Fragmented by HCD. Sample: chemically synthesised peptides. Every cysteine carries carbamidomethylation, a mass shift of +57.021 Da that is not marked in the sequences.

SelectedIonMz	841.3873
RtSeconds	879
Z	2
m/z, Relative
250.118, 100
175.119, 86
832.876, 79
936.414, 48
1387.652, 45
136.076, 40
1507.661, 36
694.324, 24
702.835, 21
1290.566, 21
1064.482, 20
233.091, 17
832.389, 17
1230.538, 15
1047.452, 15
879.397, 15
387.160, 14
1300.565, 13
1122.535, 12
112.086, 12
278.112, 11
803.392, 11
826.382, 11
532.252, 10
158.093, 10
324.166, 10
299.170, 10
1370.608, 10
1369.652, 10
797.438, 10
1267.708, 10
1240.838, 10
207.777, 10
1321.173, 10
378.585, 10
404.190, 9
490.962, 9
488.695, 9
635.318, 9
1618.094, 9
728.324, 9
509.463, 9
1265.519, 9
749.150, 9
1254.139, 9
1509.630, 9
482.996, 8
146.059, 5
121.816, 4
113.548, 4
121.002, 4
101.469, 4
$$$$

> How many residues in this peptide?
Residues: 14.

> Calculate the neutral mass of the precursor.
Taking the proton mass 1.00728 off the m/z and then multiplying by 2 gives 1680.760 Da.

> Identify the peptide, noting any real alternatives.
NYPSRQGPSYQNDR
Est. probability: 99%

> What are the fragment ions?
250.118  a2
175.119  y1
832.876  precursor-17^2
936.414  y8
1387.652  y12-17
136.076  immonium Y
1507.661  b13
694.324  y12-17^2
702.835  y12^2
1290.566  y11-17
1064.482  y9
832.389  precursor-18^2
1047.452  y9-17
879.397  y7
387.160  y3-17
112.086  immonium R-17
278.112  b2
803.392  b7
532.252  y4
158.093  y1-17
404.190  y3

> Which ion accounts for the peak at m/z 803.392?
Ion b7 is the peak at m/z 803.392: the first 7 residues (NYPSRQG), charge 1+.